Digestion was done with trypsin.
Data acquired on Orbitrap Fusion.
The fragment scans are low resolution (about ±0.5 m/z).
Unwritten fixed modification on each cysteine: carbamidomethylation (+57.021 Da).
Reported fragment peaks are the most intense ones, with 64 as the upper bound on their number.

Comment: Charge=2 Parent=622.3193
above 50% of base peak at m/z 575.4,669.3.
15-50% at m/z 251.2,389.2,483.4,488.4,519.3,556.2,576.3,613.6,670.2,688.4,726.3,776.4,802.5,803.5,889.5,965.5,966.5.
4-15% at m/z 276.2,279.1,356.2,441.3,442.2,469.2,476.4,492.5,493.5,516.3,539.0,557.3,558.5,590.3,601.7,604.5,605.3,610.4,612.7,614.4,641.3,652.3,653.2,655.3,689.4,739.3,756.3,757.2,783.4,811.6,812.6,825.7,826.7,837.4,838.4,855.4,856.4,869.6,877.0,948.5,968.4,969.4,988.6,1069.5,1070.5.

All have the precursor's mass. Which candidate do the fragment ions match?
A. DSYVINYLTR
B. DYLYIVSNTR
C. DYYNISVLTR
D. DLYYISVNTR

C fits best. Count the b and y ions that match: 5 for A, 8 for B, 16 for C and 5 for D.

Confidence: 0.99
Peaks accounted for: a2 = 251.2, y2 = 276.2, b2 = 279.1, y3 = 389.2, b3 = 442.2, y8++ = 483.4, y4 = 488.4, b4 = 556.2, y5 = 575.4, y5 iso1 = 576.3, parent-H2O++ = 613.6, a5 = 641.3, b5-NH3 = 652.3, b5-NH3 iso1 = 653.2, b5 = 669.3, b5 iso1 = 670.2, y6 = 688.4, y6 iso1 = 689.4, b6-NH3 = 739.3, b6 = 756.3, b6 iso1 = 757.2, y7 = 802.5, y7 iso1 = 803.5, b7-H2O = 837.4, b7 = 855.4, b7 iso1 = 856.4, y8-NH3 = 948.5, y8 = 965.5, y8 iso1 = 966.5, b8 = 968.4, b8 iso1 = 969.4, b9 = 1069.5, b9 iso1 = 1070.5